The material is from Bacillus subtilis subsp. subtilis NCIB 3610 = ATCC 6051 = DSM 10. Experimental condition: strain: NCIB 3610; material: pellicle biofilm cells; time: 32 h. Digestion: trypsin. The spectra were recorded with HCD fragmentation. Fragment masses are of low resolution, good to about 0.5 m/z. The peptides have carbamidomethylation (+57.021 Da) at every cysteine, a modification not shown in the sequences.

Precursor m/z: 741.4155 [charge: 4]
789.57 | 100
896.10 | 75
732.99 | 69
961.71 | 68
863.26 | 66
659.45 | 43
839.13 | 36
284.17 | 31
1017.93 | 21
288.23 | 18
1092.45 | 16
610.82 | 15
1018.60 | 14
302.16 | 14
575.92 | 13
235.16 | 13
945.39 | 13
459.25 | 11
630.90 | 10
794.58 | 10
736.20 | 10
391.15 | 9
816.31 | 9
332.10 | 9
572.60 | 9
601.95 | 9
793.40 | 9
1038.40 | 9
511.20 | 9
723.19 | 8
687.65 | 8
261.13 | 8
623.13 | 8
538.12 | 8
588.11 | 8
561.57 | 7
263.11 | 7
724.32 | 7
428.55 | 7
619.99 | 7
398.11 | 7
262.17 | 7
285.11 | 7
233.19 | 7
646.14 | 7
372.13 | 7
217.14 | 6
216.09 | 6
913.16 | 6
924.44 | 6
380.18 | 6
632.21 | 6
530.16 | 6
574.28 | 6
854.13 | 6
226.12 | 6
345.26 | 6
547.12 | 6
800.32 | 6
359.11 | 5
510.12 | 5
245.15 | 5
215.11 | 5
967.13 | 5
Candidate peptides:
1. IAHSTLLGMTNVPATQLAETLIDISPKK 0.90
Elemental formula: C131H224N34O41S
Theoretical neutral mass: 2961.6209 Da
Bond coverage: 8 of 27
From protein: L-Lysine--8-amino-7-oxononanoate transaminase (bioK, P53555)
Organism: Bacillus subtilis
Identified fragments:
y16(2+): 863.26
y16(3+): 575.92
y4: 459.25
b4-H2O: 391.15
y10(2+) or y5: 572.60
b8: 793.40
b6: 623.13
b12(2+): 619.99
y3: 372.13
b9: 924.44
y7: 800.32
b5: 510.12